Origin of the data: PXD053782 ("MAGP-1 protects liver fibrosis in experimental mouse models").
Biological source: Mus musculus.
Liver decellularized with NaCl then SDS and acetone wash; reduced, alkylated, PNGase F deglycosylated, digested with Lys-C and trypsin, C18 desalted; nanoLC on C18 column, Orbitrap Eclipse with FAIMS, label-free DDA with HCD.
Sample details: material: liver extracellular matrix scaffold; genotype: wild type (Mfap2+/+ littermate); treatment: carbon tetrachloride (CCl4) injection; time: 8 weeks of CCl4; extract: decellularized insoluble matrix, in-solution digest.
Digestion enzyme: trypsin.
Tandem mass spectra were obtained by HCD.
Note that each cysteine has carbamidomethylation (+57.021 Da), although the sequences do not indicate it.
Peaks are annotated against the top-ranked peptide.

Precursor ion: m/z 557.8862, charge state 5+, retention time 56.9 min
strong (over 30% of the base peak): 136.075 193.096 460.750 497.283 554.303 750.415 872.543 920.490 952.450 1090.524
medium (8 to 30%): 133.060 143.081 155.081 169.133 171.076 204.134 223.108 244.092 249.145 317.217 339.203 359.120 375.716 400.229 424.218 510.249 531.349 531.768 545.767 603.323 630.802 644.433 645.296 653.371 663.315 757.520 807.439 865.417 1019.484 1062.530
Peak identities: 400.229 is y4; 497.283 is y5 +P; 249.145 is y5++; 554.303 is y6 +G; 653.371 is y7 +V; 375.716 is y8++ +P; 807.439 is y9 +G; 920.490 is y10 +P[+15.9949]; 460.750 is y10++; 663.315 is b7; 645.296 is b7-H2O; 193.096 is a2; 143.081 is P[+15.9949]G-CO internal; 155.081 is GP internal; 171.076 is P[+15.9949]G internal; 244.092 is DQ internal; 424.218 is P[+15.9949]GPVG internal; 136.075 is imm. Y
Leading candidate: GYSGLQGLP[+15.9949]GLAGLHGDQGAP[+15.9949]GPVGPAGPR (0.30); or something unlisted (0.70)
Neutral mass: 2784.395 Da